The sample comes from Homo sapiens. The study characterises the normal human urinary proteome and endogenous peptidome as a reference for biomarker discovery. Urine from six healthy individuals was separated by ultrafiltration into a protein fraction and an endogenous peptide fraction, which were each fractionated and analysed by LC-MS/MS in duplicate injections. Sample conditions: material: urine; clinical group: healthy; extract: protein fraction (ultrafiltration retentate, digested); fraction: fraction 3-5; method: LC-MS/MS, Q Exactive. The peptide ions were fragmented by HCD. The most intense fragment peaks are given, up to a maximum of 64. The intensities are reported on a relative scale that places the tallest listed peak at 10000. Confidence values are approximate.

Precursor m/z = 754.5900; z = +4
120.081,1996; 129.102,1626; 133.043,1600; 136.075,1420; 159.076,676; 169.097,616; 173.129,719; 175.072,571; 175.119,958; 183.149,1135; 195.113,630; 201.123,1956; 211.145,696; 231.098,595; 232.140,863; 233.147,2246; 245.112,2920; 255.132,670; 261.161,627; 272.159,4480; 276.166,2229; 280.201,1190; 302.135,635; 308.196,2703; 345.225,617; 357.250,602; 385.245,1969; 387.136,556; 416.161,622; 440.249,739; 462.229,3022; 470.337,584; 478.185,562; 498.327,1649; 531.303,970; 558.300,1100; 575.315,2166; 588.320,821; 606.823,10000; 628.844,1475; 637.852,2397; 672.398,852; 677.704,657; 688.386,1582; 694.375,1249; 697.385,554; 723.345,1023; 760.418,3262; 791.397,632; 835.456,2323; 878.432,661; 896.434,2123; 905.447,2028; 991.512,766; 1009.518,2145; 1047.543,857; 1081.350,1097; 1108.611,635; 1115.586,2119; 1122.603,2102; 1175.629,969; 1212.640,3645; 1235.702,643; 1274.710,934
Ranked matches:
1. SSSDTC(cam)GPC(cam)EPASC(cam)PPLPPLGC(cam)LLGETR, 90%
Modifications: carbamidomethylation on C6, carbamidomethylation on C9, carbamidomethylation on C14 and carbamidomethylation on C22
Precursor mass error: +2.2 ppm
Backbone bonds with an ion: 10 of 27
Organism: Homo sapiens
Measured neutral mass: 3014.331 Da
Assignments:
  175.119 y1
  276.166 y2
  462.229 y4
  575.315 y5
  905.447 y8
  1115.586 y10
  558.300 y10++
  1212.640 y11
  606.823 y11++
  760.418 y14++
  175.072 b2
  1081.350 b10
  308.196 PPL internal
  387.136 PC(cam)E internal
  416.161 TC(cam)GP internal
  133.043 imm C(cam)